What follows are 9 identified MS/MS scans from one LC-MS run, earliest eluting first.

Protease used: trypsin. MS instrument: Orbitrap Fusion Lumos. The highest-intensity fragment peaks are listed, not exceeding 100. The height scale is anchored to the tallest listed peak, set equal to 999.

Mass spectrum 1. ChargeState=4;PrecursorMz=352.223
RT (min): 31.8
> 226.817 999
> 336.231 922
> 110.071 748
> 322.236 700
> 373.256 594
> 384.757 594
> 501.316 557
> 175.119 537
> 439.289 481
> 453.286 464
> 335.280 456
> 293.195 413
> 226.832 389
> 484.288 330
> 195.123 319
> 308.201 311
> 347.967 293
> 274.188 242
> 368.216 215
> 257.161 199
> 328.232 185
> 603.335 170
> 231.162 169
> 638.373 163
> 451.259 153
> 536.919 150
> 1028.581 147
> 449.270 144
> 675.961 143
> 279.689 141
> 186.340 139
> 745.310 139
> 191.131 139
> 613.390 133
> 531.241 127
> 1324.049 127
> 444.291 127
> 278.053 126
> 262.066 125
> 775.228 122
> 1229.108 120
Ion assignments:
  175.119 y1 +R
  274.188 y2 +V
  373.256 y3 +V
  501.316 y4 +Q
  638.373 y5 +H
  368.216 y6^2 +P
  231.162 b1^2 +[TMTpro]-R
  279.689 b2^2 +P
  336.231 b3^2 +L
  384.757 b4^2 +P
  453.286 b5^2 +H
  257.161 y2-17
  484.288 y4-17
  347.967 prec-17^4
  110.071 immonium H
Leading candidate: [TMTpro]-RPLPHQVVR
Est. probability: 0.99
Not ruled out: none
Share of listed intensity explained: 48%
Neutral mass: 1404.863 Da

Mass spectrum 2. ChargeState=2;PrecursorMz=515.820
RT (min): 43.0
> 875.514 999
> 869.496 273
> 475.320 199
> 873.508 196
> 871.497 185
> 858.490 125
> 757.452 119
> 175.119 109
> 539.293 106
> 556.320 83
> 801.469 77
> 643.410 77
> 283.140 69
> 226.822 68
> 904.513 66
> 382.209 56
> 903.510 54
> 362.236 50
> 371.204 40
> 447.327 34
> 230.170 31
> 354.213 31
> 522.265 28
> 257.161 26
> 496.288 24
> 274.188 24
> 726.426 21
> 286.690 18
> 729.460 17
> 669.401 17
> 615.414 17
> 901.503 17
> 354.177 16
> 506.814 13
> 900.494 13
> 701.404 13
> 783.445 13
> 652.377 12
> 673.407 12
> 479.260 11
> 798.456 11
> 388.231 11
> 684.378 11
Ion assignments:
  175.119 y1 +R
  274.188 y2 +V
  388.231 y3 +N
  556.320 y5 +PA
  669.401 y6 +L
  362.236 b1 +[TMTpro]-G
  475.320 b2 +L
  643.410 b4 +PA
  757.452 b5 +N
  257.161 y2-17
  371.204 y3-17
  539.293 y5-17
  652.377 y6-17
  447.327 a2
  615.414 a4
  729.460 a5
  506.814 prec-18^2
  283.140 internal-PAN
  382.209 internal-PANV
Leading candidate: [TMTpro]-GLPANVR
Est. probability: 0.99
Not ruled out: none
Share of listed intensity explained: 32%
Neutral mass: 1029.625 Da

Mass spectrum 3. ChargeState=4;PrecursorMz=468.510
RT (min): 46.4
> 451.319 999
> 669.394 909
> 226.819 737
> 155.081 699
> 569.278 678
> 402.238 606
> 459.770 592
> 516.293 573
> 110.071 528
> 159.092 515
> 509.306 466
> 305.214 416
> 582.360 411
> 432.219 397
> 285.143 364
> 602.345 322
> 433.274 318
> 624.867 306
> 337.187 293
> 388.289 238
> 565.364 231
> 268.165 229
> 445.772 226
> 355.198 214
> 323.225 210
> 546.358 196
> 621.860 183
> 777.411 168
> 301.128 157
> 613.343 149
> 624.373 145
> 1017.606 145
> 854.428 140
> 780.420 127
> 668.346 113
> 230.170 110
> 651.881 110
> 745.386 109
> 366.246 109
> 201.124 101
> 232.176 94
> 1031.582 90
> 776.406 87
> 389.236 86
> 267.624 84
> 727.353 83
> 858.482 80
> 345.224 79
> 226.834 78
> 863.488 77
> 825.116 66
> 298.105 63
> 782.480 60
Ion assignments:
  432.219 y3 +QER
  569.278 y4 +H
  285.143 y4^2
  668.346 y5 +V
  854.428 y6 +W
  459.770 b6^2
  1017.606 b7 +V
  509.306 b7^2
  602.345 b8^2 +W
  651.881 b9^2 +V
  110.071 immonium H
  159.092 immonium W
  305.214 whole tag
Leading candidate: [TMTpro]-SRVEAAVWVHQER
Est. probability: 0.90
Not ruled out: none
Share of listed intensity explained: 33%
Neutral mass: 1870.011 Da

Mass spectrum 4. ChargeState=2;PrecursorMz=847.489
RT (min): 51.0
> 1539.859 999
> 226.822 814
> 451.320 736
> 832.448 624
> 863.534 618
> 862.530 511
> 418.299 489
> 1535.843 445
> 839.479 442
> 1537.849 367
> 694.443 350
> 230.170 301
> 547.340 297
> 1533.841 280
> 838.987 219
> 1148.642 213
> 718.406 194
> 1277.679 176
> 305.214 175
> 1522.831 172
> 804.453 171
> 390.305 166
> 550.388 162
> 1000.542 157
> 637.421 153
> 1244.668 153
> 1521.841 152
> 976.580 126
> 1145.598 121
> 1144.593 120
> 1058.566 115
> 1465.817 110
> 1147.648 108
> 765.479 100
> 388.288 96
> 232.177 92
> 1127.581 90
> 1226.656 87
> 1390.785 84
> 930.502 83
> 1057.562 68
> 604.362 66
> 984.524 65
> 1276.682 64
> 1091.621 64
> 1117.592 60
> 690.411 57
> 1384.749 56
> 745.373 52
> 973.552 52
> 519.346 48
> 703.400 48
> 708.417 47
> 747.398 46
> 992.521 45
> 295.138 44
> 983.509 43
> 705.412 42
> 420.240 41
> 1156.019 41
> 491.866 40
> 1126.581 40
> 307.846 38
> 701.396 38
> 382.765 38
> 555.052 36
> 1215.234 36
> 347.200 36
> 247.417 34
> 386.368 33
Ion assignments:
  451.320 y1 +K[TMTpro]
  550.388 y2 +V
  637.421 y3 +S
  694.443 y4 +G
  765.479 y5 +A
  862.530 y6 +P
  976.580 y7 +N
  1147.648 y9 +GN
  1276.682 y10 +E
  418.299 b1 +[TMTpro]-L
  547.340 b2 +E
  604.362 b3 +G
  718.406 b4 +N
  832.448 b5 +N
  1000.542 b7 +PA
  1057.562 b8 +G
  1144.593 b9 +S
  983.509 b7-17
  1126.581 b9-18
  390.305 a1
  519.346 a2
  690.411 a4
  804.453 a5
  305.214 whole tag
  1145.598 b9 13C
Leading candidate: [TMTpro]-LEGNNPAGSVK[TMTpro]
Est. probability: 0.99
Not ruled out: none
Share of listed intensity explained: 42%
Neutral mass: 1692.963 Da

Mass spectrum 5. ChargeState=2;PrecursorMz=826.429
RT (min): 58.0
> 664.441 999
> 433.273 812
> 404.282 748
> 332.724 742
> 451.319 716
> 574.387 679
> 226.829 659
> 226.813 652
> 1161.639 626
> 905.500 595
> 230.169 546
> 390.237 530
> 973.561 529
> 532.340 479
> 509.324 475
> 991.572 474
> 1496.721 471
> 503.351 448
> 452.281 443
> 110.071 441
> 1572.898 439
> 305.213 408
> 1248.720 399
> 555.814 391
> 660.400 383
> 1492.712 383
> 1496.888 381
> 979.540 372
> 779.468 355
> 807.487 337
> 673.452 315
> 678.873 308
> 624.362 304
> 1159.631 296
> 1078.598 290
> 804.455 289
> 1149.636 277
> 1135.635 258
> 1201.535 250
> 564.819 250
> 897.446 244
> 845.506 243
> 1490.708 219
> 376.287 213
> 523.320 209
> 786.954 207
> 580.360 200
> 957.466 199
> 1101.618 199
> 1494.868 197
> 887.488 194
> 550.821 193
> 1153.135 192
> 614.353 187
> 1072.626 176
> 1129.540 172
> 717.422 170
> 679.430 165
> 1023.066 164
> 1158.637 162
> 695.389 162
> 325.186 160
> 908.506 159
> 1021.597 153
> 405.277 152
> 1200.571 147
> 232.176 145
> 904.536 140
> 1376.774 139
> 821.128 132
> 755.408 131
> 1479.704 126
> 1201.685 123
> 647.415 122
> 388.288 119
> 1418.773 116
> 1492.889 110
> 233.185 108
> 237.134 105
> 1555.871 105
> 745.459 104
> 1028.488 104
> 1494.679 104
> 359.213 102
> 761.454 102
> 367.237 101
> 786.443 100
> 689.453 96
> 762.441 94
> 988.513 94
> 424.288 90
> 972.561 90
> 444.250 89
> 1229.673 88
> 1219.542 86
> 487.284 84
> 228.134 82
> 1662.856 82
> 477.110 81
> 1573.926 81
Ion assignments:
  451.319 y1 +K[TMTpro]
  695.389 y3 +ED
  897.446 y5 +SD
  1028.488 y6 +M
  1129.540 y7 +T
  1200.571 y8 +A
  452.281 b1 +[TMTpro]-F
  523.320 b2 +A
  624.362 b3 +T
  755.408 b4 +M
  957.466 b6 +SD
  1201.535 b8 +ED
  424.288 a1
  305.213 whole tag
Leading candidate: [TMTpro]-FATMSDEDK[TMTpro]
Est. probability: 0.90
Not ruled out: none
Share of listed intensity explained: 13%
Neutral mass: 1650.843 Da
Probably co-isolated: [TMTpro]-VVAVGDQVEK[TMTpro] (2+, m/z 826.50): b2 503.351, b3 574.387, y2 580.360, b4 673.452, y3 679.430, y4 807.487, b6 845.506, b7 973.561, y6 979.540, b8 1072.626, y7 1078.598, y8 1149.636

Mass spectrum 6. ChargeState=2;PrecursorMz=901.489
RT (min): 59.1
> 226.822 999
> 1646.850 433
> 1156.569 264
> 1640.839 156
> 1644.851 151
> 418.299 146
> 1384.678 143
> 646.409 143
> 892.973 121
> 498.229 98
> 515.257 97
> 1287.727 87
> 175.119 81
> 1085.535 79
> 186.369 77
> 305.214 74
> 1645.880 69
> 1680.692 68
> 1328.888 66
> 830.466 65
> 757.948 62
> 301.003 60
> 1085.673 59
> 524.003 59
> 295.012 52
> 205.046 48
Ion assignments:
  175.119 y1 +R
  515.257 y4 +PQD
  1085.535 y9
  1156.569 y10 +A
  1384.678 y12 +LD
  418.299 b1 +[TMTpro]-I
  646.409 b3 +LD
  1287.727 b9
  498.229 y4-17
  892.973 prec-17^2
  305.214 whole tag
Leading candidate: [TMTpro]-ILDATNNQLPQDR
Est. probability: 0.85
Not ruled out: [TMTpro]-IIDATNNQLPQDR (0.05)
Share of listed intensity explained: 36%
Neutral mass: 1800.963 Da

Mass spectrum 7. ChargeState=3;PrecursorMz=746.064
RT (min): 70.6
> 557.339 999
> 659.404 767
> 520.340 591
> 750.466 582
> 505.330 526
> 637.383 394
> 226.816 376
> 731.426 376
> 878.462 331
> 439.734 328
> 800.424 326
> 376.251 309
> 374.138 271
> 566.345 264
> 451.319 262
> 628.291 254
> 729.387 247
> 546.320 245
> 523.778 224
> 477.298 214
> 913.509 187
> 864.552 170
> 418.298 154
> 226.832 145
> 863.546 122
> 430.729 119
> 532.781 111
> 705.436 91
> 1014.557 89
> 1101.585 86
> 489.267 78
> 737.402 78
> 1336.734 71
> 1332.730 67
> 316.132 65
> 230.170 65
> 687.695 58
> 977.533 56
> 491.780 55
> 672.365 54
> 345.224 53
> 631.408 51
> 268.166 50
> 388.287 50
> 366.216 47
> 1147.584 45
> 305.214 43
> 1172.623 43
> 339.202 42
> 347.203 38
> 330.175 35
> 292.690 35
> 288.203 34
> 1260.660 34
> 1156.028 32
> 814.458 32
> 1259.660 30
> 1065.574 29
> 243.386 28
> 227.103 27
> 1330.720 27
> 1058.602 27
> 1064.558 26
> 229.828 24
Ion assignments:
  347.203 y3 +TAR
  557.339 y5 +PI
  672.365 y6 +D
  729.387 y7 +G
  800.424 y8 +A
  913.509 y9 +L
  1014.557 y10 +T
  1101.585 y11 +S
  1172.623 y12 +A
  1259.660 y13 +S
  418.298 b1 +[TMTpro]-L
  505.330 b2 +S
  731.426 b4 +PE
  878.462 b5 +M[Oxidation]
  977.533 b6 +V
  1064.558 b7 +S
  330.175 y3-17
  814.458 b5-64
  374.138 internal-PEM[Oxidation]
  305.214 whole tag
  1260.660 y13 13C
Leading candidate: [TMTpro]-LSPEM[Oxidation]VSASTLAGDPITAR
Est. probability: 0.99
Not ruled out: none
Share of listed intensity explained: 37%
Neutral mass: 2235.170 Da

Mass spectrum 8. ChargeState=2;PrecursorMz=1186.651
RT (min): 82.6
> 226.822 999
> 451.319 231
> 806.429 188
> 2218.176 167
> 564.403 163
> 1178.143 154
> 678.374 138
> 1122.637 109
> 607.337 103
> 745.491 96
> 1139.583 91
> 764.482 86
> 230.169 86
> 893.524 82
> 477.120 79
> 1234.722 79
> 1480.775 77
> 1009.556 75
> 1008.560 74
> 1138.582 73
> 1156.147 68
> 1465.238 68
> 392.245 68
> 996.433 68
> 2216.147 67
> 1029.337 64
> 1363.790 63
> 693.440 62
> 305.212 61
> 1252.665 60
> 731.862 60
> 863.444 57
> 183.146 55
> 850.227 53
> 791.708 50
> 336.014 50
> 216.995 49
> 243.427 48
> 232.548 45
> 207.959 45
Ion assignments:
  451.319 y1 +K[TMTpro]
  564.403 y2 +L
  693.440 y3 +E
  764.482 y4 +A
  893.524 y5 +E
  1008.560 y6 +D
  1234.722 y8 +LL
  392.245 b1 +[TMTpro]-S
  607.337 b4 +GSA
  678.374 b5 +A
  806.429 b6 +Q
  863.444 b7 +G
  1138.582 b9 +FQ
  1178.143 prec-17^2
  305.212 whole tag
  1009.556 y6 13C
  1139.583 b9 13C
Leading candidate: [TMTpro]-SGSAAQGFQLLDEAELK[TMTpro]
Est. probability: 0.99
Not ruled out: none
Share of listed intensity explained: 41%
Neutral mass: 2371.287 Da

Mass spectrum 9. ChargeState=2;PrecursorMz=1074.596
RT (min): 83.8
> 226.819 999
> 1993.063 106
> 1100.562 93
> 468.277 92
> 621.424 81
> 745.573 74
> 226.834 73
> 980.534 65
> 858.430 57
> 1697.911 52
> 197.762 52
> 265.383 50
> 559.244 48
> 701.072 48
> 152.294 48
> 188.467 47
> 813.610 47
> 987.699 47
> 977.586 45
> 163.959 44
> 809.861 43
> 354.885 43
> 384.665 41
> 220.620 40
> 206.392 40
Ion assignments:
  621.424 y3 +K[TMTpro]GL
  977.586 y6 +ENI
  468.277 b1 +[TMTpro]-Y
  858.430 b4 +FNE
  1100.562 b6 +LE
  980.534 b11^2
Leading candidate: [TMTpro]-YFNELEAENIK[TMTpro]GL
Est. probability: 0.99
Not ruled out: none
Share of listed intensity explained: 18%
Neutral mass: 2147.177 Da